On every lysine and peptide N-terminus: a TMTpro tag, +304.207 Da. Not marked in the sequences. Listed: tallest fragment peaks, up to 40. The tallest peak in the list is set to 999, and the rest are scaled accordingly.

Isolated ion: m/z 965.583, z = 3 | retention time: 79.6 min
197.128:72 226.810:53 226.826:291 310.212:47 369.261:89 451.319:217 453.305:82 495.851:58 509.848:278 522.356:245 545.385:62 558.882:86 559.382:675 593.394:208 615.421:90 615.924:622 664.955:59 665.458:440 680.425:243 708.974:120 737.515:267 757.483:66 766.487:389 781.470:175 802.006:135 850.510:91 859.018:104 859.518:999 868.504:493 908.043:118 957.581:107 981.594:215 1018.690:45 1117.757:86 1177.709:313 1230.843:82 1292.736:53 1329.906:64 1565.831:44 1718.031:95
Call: KPALVIVSDADPVISTSAAK, 99%
Chemical formula: C112[13C]21H227N25[15N]6O38
Backbone bonds with an ion: 18 of 19
Precursor neutral mass: 2893.727 Da
Order taken from the database: P2-A3
Fragment ions:
451.319 y(1)+
522.356 y(2)+
593.394 y(3)+
680.425 y(4)+
781.470 y(5)+
868.504 y(6)+
981.594 y(7)+
1177.709 y(9)+
1292.736 y(10)+
1565.831 y(13)+
737.515 b(1)+
369.261 b(1)++
453.305 b(3)++
1018.690 b(4)+
509.848 b(4)++
1117.757 b(5)+
559.382 b(5)++
1230.843 b(6)+
615.924 b(6)++
1329.906 b(7)+
665.458 b(7)++
708.974 b(8)++
766.487 b(9)++
802.006 b(10)++
1718.031 b(11)+
859.518 b(11)++
908.043 b(12)++
957.581 b(13)++
757.483 b(9)-H2O++
197.128 internal PV
310.212 internal PVI

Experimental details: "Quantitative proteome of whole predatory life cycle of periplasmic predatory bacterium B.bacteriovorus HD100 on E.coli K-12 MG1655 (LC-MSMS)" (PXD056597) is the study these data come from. The specimen is from Bdellovibrio bacteriovorus HD100. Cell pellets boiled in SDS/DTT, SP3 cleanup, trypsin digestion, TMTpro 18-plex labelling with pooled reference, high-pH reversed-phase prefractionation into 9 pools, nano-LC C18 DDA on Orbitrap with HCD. The sample: strain: HD100 and K-12 MG1655; material: cell pellet; genotype: wild type; medium: Ca/HEPES buffer. Proteins were subjected to digestion with trypsin. Mass spectrometer: Orbitrap Fusion Lumos.